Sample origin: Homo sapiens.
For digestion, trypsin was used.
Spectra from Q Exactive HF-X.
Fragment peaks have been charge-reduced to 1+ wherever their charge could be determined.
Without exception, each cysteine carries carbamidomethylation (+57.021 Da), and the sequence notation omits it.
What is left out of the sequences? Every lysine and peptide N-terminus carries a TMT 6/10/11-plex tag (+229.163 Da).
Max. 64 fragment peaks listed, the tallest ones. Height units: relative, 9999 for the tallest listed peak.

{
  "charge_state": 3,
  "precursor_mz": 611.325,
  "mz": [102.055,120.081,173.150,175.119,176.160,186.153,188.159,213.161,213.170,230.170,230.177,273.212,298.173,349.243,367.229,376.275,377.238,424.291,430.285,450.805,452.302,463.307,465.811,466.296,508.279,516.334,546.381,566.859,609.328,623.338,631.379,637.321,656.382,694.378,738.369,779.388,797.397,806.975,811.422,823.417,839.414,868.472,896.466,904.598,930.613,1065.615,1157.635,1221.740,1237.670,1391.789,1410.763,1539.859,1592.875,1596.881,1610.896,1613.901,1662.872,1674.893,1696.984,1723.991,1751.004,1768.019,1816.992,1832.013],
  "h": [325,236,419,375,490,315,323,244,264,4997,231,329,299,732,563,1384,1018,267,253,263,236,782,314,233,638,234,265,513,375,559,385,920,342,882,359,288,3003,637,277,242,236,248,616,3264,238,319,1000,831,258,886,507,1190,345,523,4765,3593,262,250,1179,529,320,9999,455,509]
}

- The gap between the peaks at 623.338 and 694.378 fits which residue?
  The two peaks differ by 71.040; this matches alanine (A), residue mass 71.037.

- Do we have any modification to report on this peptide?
  No, nothing to report.

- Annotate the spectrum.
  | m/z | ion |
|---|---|
| 376.28 | y1 |
| 463.31 | y2 |
| 623.34 | y3 |
| 694.38 | y4 |
| 823.42 | y5 |
| 367.23 | b1 |
| 466.30 | b2 |
| 298.17 | b3++ |
| 797.40 | b5 |
| 896.47 | b6 |
| 779.39 | b5-H2O |
| 868.47 | a6 |
| 102.06 | E immonium |
| 230.17 | cleaved tag |

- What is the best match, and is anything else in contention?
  {"HVESDVLEACSK": 0.99}

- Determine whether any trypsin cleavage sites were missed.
  Count: 0.

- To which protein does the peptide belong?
  Cohesin subunit SA-1 (STAG1, Q8WVM7), residues 627 to 638.